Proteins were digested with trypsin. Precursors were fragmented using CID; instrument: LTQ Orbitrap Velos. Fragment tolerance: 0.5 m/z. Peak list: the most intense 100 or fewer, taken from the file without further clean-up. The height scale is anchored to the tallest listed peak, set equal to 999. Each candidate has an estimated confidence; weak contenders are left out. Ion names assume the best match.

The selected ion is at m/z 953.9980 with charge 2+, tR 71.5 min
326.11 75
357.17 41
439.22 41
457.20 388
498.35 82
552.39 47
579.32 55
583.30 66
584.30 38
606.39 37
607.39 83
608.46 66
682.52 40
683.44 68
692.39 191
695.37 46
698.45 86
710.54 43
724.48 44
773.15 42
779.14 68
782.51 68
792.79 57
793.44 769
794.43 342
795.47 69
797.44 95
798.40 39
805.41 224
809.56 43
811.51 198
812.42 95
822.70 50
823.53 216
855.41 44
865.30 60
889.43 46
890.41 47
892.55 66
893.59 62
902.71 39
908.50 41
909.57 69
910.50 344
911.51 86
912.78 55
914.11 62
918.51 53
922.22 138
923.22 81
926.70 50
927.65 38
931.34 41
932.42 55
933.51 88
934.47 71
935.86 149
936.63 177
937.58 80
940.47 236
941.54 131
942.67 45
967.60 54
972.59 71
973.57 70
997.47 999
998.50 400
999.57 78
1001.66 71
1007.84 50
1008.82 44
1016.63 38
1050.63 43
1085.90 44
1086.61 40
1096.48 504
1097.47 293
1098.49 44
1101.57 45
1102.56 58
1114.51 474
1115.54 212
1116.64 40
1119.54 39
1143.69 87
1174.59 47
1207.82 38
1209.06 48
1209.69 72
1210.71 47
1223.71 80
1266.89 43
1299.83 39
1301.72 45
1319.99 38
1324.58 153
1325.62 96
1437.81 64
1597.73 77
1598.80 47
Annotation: b3 at 357.17, b5 at 583.30, b6 at 698.45, y7 at 793.44, y7 M+1 at 794.43, b7 at 811.51, b7 M+1 at 812.42, b8-H2O at 892.55, b8 at 910.50, b8 M+1 at 911.51, y8 at 940.47, y8 M+1 at 941.54, b9 at 967.60, y9 at 997.47, y9 M+1 at 998.50, a10 at 1086.61, y10 at 1096.48, y10 M+1 at 1097.47, b10 at 1114.51, b10 M+1 at 1115.54, y11 at 1209.69, y11 M+1 at 1210.71, y12 at 1324.58, y12 M+1 at 1325.62, y13 at 1437.81, b15 at 1597.73, b15 M+1 at 1598.80
Proposed sequence: VQELLDIVGM(ox)PSDAIYK, 0.99
Modified residues: oxidation on M10
Molecular formula: C85H139N19O28S
Bond coverage: 9 of 16
Precursor neutral mass: 1905.981 Da
Order not fixed by the main ion series: V1-E3, P11-I15, Y16-K17